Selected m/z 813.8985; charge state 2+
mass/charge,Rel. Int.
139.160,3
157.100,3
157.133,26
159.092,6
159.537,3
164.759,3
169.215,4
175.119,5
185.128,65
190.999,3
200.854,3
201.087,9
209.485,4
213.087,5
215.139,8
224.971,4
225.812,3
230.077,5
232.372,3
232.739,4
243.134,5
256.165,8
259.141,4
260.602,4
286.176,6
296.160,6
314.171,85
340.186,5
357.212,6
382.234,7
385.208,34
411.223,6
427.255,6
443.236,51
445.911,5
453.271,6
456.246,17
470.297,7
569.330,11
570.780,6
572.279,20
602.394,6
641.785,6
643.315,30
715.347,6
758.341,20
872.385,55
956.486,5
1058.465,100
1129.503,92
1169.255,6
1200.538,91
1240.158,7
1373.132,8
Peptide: LAEIAAWNDAEGPNR
Confidence: secure
PTMs: none
Molecular formula: C70H107N21O24
Theoretical neutral mass: 1625.7798 Da
Precursor error: +1.6 ppm
Backbone bonds with an ion: 11 of 14
Precursor neutral mass: 1625.782 Da
Order taken from the database: L1-A2, G12-N14
Peak annotations: 175.12 (y1), 443.24 (y4), 572.28 (y5), 643.32 (y6), 758.34 (y7), 872.39 (y8), 1058.47 (y9), 1129.50 (y10), 1200.54 (y11), 185.13 (b2), 314.17 (b3), 427.26 (b4), 569.33 (b6), 296.16 (b3-H2O), 157.13 (a2), 286.18 (a3), 201.09 (int AE), 215.14 (int EI-CO), 230.08 (int ND), 243.13 (int EI), 256.17 (int IAA), 385.21 (int AEIA), 159.09 (imm W)

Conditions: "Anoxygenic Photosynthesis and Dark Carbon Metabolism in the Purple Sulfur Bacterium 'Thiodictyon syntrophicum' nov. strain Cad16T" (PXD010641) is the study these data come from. Organism: Candidatus Thiodictyon syntrophicum str. Cad16. Conditions of this sample: strain: Cad16T; genome: GCA_002813775.1; material: cells from in situ dialysis bag culture; medium: autotrophic Pfennig's medium II; setting: Lake Cadagno chemocline, in situ. The digesting enzyme was trypsin. Instrument and fragmentation method: Q Exactive, HCD.